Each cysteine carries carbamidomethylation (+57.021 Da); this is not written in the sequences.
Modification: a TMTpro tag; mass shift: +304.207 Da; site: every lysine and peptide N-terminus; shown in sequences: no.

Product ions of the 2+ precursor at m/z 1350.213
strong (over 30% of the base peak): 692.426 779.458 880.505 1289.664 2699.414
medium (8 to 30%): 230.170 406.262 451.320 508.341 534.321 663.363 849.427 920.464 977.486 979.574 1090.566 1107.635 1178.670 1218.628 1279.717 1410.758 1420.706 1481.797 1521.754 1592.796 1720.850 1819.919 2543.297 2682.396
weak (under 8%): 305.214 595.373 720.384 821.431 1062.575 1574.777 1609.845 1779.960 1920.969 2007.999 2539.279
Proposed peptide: TQEGEAGLQAMTAQVTSPSGK
Posterior probability: 99%
PTMs: only the fixed ones; Chemical formula: C101[13C]14H193N27[15N]4O40S; Calculated mass: 2698.4093 Da; Explained intensity: 92%; Cleavages seen: 20 of 20; Source protein: Filamin-C (FLNC, A0A9F5IMK9); Residues: 2243-2263; Protein's organism: Python bivittatus; Precursor neutral mass: 2698.411 Da; Residues the ladder does not order: none
Fragment matches: 305.214 is intact tag | 406.262 is b1 | 451.320 is y1 | 508.341 is y2 | 534.321 is b2 | 595.373 is y3 | 663.363 is b3 | 692.426 is y4 | 720.384 is b4 | 779.458 is y5 | 821.431 is a5 | 849.427 is b5 | 880.505 is y6 | 920.464 is b6 | 977.486 is b7 | 979.574 is y7 | 1062.575 is a8 | 1090.566 is b8 | 1107.635 is y8 | 1178.670 is y9 | 1218.628 is b9 | 1279.717 is y10 | 1289.664 is b10 | 1410.758 is y11 | 1420.706 is b11 | 1481.797 is y12 | 1521.754 is b12 | 1574.777 is b13-H2O | 1592.796 is b13 | 1609.845 is y13 | 1720.850 is b14 | 1779.960 is y15 | 1819.919 is b15 | 1920.969 is b16 | 2007.999 is b17 | 2699.414 is precursor

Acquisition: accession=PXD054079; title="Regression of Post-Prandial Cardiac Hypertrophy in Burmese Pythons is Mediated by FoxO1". The sample derives from Python bivittatus. The sample: material: heart ventricle tissue; mixed: pooled feeding timepoints (TMT multiplex). The enzyme used for digestion was trypsin. These spectra were measured on Q Exactive HF-X. Fragment peaks have been charge-reduced to 1+ wherever their charge could be determined.